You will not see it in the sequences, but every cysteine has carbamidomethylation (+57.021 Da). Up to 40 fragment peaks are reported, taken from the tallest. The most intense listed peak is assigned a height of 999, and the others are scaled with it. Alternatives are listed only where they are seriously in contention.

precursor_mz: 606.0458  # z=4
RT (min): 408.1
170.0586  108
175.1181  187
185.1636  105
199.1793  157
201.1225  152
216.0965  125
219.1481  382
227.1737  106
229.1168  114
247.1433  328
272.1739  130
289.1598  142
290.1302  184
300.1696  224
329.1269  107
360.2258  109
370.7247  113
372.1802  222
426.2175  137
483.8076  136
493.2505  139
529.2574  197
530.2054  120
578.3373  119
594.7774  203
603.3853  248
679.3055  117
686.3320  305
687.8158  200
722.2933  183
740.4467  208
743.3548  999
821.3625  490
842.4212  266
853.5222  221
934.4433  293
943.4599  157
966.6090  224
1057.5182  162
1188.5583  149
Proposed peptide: YKDGEEVILWMNTVGPYHNR, 0.99
PTMs: none
Formula: C109H161N29O32S
Precursor mass error: -1.7 ppm
Matched intensity: 66%
Bonds covered: 13 of 19
Source protein: Transmembrane 9 superfamily member (TRIADDRAFT_29152, B3S4P8)
Location: 28-47
Order not fixed by the main ion series: Y1-E6, P16-Y17
Ions assigned:
  175.1181 y1
  199.1793 internal IL-CO
  201.1225 internal TV
  216.0965 internal NT
  227.1737 internal IL
  229.1168 internal EV
  272.1739 internal LW-CO
  289.1598 y2
  300.1696 internal LW
  372.1802 y6²⁺
  426.2175 y3
  529.2574 y9²⁺
  594.7774 y10²⁺
  679.3055 y11-NH3²⁺
  686.3320 y5
  687.8158 y11²⁺
  722.2933 b6
  743.3548 y6
  821.3625 b7
  842.4212 y7
  934.4433 b8
  943.4599 y8
  1057.5182 y9
  1188.5583 y10

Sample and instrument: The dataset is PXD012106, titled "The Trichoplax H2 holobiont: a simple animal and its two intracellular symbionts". Taxonomy: Trichoplax sp. H2. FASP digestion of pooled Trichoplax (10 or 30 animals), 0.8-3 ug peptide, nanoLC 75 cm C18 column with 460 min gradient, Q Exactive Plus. Experimental condition: material: whole animals. The peptides result from digestion with trypsin. The peptide ions were fragmented by HCD.